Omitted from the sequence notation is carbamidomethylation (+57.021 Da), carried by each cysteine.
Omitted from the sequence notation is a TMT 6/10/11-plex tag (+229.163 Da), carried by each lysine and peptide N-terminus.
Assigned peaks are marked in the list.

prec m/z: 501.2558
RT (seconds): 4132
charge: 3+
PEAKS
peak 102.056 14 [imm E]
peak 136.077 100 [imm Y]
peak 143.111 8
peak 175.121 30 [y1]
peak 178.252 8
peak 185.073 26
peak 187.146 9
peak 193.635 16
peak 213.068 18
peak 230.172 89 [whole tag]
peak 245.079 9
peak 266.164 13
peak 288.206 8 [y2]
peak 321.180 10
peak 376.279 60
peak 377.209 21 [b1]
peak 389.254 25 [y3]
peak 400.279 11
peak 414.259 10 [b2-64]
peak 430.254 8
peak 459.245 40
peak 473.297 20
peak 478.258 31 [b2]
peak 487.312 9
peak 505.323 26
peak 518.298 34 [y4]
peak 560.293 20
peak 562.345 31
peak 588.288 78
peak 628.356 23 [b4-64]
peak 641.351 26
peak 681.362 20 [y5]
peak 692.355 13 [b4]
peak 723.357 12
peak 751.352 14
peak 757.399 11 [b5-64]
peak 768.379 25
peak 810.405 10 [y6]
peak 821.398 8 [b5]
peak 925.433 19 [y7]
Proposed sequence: M[Oxidation]TVDEYETIR
Conf.: 99%
Not ruled out: -
PTMs: oxidation on M1
Monoisotopic mass: 1500.7333 Da
Precursor mass error: +8.2 ppm
Explained intensity: 48%
Cleavages seen: 9 of 9
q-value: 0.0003
Protein: UPF0251 protein Dhaf_1981 (Dhaf_1981, B8FRA6)
Location: 34-43
Species: Desulfitobacterium hafniense
Measured neutral mass: 1500.746 Da

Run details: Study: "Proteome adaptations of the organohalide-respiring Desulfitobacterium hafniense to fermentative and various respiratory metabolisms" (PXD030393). The sample was obtained from Desulfitobacterium hafniense DCB-2. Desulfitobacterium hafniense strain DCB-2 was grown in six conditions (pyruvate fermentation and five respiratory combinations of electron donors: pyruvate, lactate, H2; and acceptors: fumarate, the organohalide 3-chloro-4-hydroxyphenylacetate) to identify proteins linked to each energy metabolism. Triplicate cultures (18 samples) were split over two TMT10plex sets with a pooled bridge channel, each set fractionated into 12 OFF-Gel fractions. Sample details: strain: DCB-2; material: cells; extract: OFF-Gel peptide fraction; fraction: 01. Proteins were subjected to digestion with trypsin. For these measurements the instrument was Orbitrap Fusion Lumos and fragmentation was done by HCD.